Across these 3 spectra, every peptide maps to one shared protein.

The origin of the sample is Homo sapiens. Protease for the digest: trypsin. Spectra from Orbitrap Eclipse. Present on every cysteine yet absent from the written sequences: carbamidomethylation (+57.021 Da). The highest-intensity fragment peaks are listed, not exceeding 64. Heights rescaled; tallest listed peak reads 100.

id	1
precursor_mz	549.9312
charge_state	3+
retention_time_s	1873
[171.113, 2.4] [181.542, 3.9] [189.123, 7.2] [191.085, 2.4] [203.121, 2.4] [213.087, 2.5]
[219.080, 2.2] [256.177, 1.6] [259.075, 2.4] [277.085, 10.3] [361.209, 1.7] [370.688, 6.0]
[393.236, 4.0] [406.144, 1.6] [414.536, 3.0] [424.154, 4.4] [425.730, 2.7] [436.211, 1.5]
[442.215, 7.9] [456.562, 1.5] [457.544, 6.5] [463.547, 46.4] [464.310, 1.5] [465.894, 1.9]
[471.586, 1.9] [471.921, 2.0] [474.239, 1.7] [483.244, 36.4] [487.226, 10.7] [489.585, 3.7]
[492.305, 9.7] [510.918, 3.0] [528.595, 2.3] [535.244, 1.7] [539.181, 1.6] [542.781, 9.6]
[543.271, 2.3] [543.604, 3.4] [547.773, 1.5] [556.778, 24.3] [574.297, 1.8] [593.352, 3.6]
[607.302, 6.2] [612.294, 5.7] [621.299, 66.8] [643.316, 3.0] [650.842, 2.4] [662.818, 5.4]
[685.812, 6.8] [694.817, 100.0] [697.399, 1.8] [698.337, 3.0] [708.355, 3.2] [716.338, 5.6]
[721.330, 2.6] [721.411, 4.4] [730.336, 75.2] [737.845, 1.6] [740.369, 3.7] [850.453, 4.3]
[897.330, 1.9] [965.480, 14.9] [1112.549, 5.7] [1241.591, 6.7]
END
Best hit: RVHVTQEDFEM(ox)AVA [firm]
Annotated peaks: 189.123 -> y2 +VA, 256.177 -> b2 +RV, 393.236 -> b3 +H, 492.305 -> b4 +V, 593.352 -> b5 +T, 721.411 -> b6 +Q, 361.209 -> b6^2, 850.453 -> b7 +E, 425.730 -> b7^2, 965.480 -> b8 +D, 483.244 -> b8^2, 1112.549 -> b9 +F, 556.778 -> b9^2, 1241.591 -> b10 +E, 621.299 -> b10^2, 694.817 -> b11^2 +M(ox), 730.336 -> b12^2 +A, 171.113 -> y2-H2O, 474.239 -> b8-H2O^2, 547.773 -> b9-H2O^2, 612.294 -> b10-H2O^2, 685.812 -> b11-H2O^2, 721.330 -> b12-H2O^2, 464.310 -> a4, 528.595 -> precursor-CH4SO^3, 191.085 -> internal M(ox)A-CO, 219.080 -> internal M(ox)A, 259.075 -> internal EM(ox)-H2O, 277.085 -> internal EM(ox), 406.144 -> internal FEM(ox)-H2O, 424.154 -> internal FEM(ox), 539.181 -> internal DFEM(ox)

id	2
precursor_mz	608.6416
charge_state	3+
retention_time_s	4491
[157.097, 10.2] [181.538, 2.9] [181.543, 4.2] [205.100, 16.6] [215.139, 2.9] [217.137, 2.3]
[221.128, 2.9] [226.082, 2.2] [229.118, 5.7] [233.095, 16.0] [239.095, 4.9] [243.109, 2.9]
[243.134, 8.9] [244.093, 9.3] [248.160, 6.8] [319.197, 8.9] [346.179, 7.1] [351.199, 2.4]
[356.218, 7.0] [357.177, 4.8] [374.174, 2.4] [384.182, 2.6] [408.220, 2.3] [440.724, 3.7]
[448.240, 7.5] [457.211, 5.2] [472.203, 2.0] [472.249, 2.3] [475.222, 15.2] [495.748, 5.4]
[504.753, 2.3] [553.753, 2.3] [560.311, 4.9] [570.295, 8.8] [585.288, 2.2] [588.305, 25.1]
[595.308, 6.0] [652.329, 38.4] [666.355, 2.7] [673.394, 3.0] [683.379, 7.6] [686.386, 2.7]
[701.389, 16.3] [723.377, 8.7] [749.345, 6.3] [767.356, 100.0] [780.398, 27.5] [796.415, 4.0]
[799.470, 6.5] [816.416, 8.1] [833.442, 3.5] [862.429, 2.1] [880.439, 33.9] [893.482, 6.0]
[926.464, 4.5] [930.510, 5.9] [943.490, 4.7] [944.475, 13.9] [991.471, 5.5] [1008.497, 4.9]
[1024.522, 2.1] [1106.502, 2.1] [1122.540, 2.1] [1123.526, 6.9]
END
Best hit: TMLELLN(deam)QLDGFEATK [firm]
Annotated peaks: 248.160 -> y2 +TK, 319.197 -> y3 +A, 448.240 -> y4 +E, 595.308 -> y5 +F, 652.329 -> y6 +G, 767.356 -> y7 +D, 384.182 -> y7^2, 880.439 -> y8 +L, 440.724 -> y8^2, 1008.497 -> y9 +Q, 504.753 -> y9^2, 1123.526 -> y10 +N(deam), 796.415 -> y14^2, 233.095 -> b2 +TM, 346.179 -> b3 +L, 475.222 -> b4 +E, 588.305 -> b5 +L, 701.389 -> b6 +L, 816.416 -> b7 +N(deam), 944.475 -> b8 +Q, 749.345 -> y7-H2O, 862.429 -> y8-H2O, 991.471 -> y9-NH3, 495.748 -> y9-H2O^2, 1106.502 -> y10-NH3, 553.753 -> y10-NH3^2, 457.211 -> b4-H2O, 570.295 -> b5-H2O, 683.379 -> b6-H2O, 926.464 -> b8-H2O, 205.100 -> a2, 560.311 -> a5, 673.394 -> a6, 215.139 -> internal LE-CO, 229.118 -> internal LN(deam), 243.134 -> internal LE, 244.093 -> internal N(deam)Q, 356.218 -> internal LEL, 357.177 -> internal LN(deam)Q, 374.174 -> internal MLE, 472.203 -> internal N(deam)QLD

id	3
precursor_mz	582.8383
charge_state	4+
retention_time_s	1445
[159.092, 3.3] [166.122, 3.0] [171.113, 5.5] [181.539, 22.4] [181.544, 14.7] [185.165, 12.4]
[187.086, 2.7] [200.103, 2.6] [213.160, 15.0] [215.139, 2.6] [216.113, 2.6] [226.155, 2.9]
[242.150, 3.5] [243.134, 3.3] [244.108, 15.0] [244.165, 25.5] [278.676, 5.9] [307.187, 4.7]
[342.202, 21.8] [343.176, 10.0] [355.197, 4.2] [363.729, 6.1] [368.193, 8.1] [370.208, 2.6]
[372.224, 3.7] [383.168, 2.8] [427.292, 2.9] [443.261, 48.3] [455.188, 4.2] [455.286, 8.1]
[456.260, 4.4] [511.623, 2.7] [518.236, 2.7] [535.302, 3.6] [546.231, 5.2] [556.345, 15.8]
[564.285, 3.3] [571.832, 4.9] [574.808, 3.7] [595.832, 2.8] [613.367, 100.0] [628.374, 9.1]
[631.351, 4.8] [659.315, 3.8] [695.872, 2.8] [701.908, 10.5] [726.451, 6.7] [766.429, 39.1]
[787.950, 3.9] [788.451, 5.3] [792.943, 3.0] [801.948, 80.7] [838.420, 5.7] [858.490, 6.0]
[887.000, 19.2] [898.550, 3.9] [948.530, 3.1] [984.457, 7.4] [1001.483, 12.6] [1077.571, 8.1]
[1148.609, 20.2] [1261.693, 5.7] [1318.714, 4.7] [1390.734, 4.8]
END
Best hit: VIELPVKHPELFEALGIAQPK [firm]
Annotated peaks: 244.165 -> y2 +PK, 372.224 -> y3 +Q, 443.261 -> y4 +A, 556.345 -> y5 +I, 278.676 -> y5^2, 613.367 -> y6 +G, 307.187 -> y6^2, 726.451 -> y7 +L, 363.729 -> y7^2, 213.160 -> b2 +VI, 342.202 -> b3 +E, 455.286 -> b4 +L, 571.832 -> b10^2, 628.374 -> b11^2 +L, 701.908 -> b12^2 +F, 766.429 -> b13^2 +E, 801.948 -> b14^2 +A, 858.490 -> b15^2 +L, 887.000 -> b16^2 +G, 226.155 -> y2-H2O, 355.197 -> y3-NH3, 898.550 -> b8-H2O, 792.943 -> b14-H2O^2, 185.165 -> a2, 427.292 -> a4, 171.113 -> internal LG, 200.103 -> internal AQ, 215.139 -> internal IE-CO, 242.150 -> internal ALG, 243.134 -> internal IE, 370.208 -> internal GIAQ

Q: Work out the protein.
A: 26S proteasome regulatory subunit 8 (PSMC5, P62195).

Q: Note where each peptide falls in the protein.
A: VIELPVKHPELFEALGIAQPK (164-184), TMLELLNQLDGFEATK (272-287), RVHVTQEDFEMAVA (375-388).

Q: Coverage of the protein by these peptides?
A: The peptides include 51 of the 406 residues of the protein (13%).